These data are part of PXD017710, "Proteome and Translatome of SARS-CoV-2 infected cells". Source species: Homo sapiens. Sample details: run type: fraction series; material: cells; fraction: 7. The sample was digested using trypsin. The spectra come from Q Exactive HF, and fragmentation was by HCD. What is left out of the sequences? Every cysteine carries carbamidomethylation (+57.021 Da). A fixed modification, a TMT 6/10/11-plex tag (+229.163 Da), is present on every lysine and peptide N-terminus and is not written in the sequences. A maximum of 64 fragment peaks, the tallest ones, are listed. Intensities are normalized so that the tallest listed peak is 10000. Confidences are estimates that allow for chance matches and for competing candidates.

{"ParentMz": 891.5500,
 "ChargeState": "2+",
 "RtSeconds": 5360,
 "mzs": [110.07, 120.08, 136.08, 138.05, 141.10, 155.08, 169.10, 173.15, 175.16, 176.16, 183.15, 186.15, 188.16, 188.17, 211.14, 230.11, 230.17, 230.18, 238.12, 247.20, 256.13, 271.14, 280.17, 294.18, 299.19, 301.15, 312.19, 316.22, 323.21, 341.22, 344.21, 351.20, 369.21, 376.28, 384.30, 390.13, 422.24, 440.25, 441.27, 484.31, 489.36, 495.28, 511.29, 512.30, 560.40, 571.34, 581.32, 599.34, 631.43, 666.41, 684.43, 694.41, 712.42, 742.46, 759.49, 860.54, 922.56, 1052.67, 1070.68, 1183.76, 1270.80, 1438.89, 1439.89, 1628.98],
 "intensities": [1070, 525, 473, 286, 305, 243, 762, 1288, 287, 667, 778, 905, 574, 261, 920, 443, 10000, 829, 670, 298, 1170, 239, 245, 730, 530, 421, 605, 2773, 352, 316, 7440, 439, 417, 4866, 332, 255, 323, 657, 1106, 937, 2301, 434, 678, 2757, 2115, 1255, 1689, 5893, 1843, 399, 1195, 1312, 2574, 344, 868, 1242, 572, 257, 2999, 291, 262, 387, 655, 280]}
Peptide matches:
#1 NPASLPLTQAALK	confident, 99%
Mods: only the fixed ones
Bond coverage: 11 of 12
Source protein: Treacle protein (TCOF1, Q13428)
Location: 1066-1078
Observed mass: 1781.085 Da
Matched peaks: {"internal PA-CO": 141.10, "internal PA": 169.10, "internal LP-CO": 183.15, "internal LP": 211.14, "internal TQ": 230.11, "cleaved tag": 230.17, "internal PAS-H2O": 238.12, "internal PAS": 256.13, "internal QAA": 271.14, "internal PLT-H2O": 294.18, "internal TQA": 301.15, "internal PLT": 312.19, "a(1)": 316.22, "b(1)": 344.21, "internal PASL": 369.21, "y(1)": 376.28, "internal PLTQ": 440.25, "b(2)": 441.27, "a(3)": 484.31, "y(2)": 489.36, "b(3)-NH3": 495.28, "internal PLTQA": 511.29, "b(3)": 512.30, "y(3)": 560.40, "a(4)": 571.34, "b(4)-H2O": 581.32, "b(4)": 599.34, "y(4)": 631.43, "a(5)": 684.43, "b(5)-H2O": 694.41, "b(5)": 712.42, "y(5)-NH3": 742.46, "y(5)": 759.49, "y(6)": 860.54, "b(7)": 922.56, "y(8)-H2O": 1052.67, "y(8)": 1070.68, "y(9)": 1183.76, "y(10)": 1270.80, "y(12)": 1438.89, "y(12) isotope": 1439.89}